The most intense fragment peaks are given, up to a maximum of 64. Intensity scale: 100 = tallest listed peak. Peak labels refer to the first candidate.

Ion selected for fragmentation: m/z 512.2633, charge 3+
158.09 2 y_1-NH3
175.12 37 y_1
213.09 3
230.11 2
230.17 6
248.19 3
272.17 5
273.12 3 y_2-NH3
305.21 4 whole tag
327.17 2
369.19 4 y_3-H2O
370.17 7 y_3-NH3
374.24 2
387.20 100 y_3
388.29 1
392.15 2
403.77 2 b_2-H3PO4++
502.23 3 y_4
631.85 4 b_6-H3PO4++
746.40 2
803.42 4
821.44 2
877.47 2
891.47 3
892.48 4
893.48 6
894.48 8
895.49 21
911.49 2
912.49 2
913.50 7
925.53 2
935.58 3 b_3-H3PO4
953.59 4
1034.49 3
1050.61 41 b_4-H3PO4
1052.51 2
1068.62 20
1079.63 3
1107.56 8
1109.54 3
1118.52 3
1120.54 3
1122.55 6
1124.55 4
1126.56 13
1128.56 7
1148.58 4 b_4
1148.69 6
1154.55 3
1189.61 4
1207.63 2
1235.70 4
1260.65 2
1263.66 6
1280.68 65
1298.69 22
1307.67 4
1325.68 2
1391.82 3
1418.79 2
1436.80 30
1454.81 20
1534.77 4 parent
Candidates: {"[+304.2071]-S[+79.9663]K[+304.2071]EDPDR": "confident, 99%"}
Modifications: a TMTpro tag on the N-terminus, phosphorylation on S1 and a TMTpro tag on K2
Calculated mass: 1533.7685 Da
Matched intensity: 39%
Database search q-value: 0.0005
Source protein: DNA (cytosine-5)-methyltransferase 1 (Dnmt1, P13864)
Observed mass: 1533.768 Da
Order not shown by the fragments: S1-E3, P5-D6

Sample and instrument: The analysed material came from Mus musculus. Experimental condition: material: chondrocytes; extract: phosphopeptide enriched (Fe-NTA); fraction: 12. Digested with trypsin. Source instrument: Orbitrap Fusion Lumos.